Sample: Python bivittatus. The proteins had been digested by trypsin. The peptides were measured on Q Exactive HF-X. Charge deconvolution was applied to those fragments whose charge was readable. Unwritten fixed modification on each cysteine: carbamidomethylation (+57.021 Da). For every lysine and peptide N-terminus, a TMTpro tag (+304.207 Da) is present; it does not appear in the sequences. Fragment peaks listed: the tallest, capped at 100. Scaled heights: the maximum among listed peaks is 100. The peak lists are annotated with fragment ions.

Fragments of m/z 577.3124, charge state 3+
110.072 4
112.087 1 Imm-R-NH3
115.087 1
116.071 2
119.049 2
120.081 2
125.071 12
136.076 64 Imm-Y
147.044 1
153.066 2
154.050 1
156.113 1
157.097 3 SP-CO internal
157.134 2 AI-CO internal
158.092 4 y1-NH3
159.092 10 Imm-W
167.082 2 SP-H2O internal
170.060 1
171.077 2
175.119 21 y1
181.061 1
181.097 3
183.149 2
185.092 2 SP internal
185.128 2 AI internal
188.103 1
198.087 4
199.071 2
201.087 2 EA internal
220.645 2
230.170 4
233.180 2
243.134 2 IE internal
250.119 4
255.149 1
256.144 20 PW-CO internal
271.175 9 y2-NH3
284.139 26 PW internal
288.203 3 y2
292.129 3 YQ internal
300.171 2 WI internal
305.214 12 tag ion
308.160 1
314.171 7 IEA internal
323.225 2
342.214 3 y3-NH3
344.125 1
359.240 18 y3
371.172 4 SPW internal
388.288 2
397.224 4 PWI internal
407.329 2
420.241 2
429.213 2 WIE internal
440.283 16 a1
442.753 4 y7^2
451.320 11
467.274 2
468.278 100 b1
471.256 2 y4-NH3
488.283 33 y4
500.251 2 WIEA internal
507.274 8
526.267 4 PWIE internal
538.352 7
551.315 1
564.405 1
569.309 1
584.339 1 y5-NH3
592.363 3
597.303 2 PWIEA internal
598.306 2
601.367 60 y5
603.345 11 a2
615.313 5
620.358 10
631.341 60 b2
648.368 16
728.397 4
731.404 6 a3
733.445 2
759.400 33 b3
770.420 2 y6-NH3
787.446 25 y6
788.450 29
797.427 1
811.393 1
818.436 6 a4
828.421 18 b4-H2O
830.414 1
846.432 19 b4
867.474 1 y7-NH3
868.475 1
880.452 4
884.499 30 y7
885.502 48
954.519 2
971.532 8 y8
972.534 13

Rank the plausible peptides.
YYQSPWIEAIR (very high)